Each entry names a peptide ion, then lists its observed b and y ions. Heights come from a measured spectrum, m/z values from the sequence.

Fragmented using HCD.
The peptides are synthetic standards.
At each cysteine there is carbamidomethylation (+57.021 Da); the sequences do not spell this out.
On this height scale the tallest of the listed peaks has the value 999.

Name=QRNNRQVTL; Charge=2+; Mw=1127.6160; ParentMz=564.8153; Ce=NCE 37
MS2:
132.102, 227 (y1)
233.150, 999 (y2)
285.167, 296 (b2)
335.181, 978 (b5++)
399.210, 402 (b3)
448.744, 262 (b7++)
499.268, 703 (b8++)
500.786, 131 (y8++)
513.253, 235 (b4)
669.354, 222 (b5)
730.421, 234 (y6)
844.464, 623 (y7)
$$$$

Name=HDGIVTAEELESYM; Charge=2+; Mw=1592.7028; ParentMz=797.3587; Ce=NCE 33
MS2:
150.058, 217 (y1)
253.093, 130 (b2)
313.122, 380 (y2)
412.201, 138 (b8++)
423.199, 277 (b4)
476.722, 285 (b9++)
522.267, 472 (b5)
533.264, 88 (b10++)
623.315, 176 (b6)
694.352, 271 (b7)
823.394, 439 (b8)
952.437, 999 (b9)
1065.521, 330 (b10)
1194.564, 291 (b11)
1281.596, 204 (b12)
$$$$

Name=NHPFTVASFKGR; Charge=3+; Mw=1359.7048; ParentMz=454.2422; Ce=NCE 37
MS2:
175.119, 340 (y1)
180.621, 19 (y3++)
232.140, 258 (y2)
252.109, 999 (b2)
254.156, 120 (y4++)
297.672, 87 (y5++)
333.190, 79 (y6++)
349.162, 34 (b3)
360.235, 420 (y3)
382.724, 28 (y7++)
433.248, 41 (y8++)
496.230, 110 (b4)
501.246, 17 (b9++)
506.782, 42 (y9++)
507.304, 325 (y4)
555.309, 25 (y10++)
594.336, 692 (y5)
597.278, 153 (b5)
623.838, 63 (y11++)
665.373, 867 (y6)
696.346, 44 (b6)
764.441, 304 (y7)
767.383, 23 (b7)
865.489, 514 (y8)
1012.557, 214 (y9)
$$$$

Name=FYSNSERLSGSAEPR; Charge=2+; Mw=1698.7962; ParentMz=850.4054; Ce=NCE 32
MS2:
175.119, 122 (y1)
272.172, 999 (y2)
311.139, 38 (b2)
398.171, 53 (b3)
472.251, 19 (y4)
486.765, 106 (y9++)
559.283, 18 (y5)
594.802, 24 (y11++)
616.305, 48 (y6)
695.339, 36 (y13++)
703.337, 103 (y7)
816.421, 92 (y8)
884.390, 31 (b7)
1141.527, 20 (b10)
1299.596, 57 (b12)
1428.639, 739 (b13)
1525.692, 18 (b14)
$$$$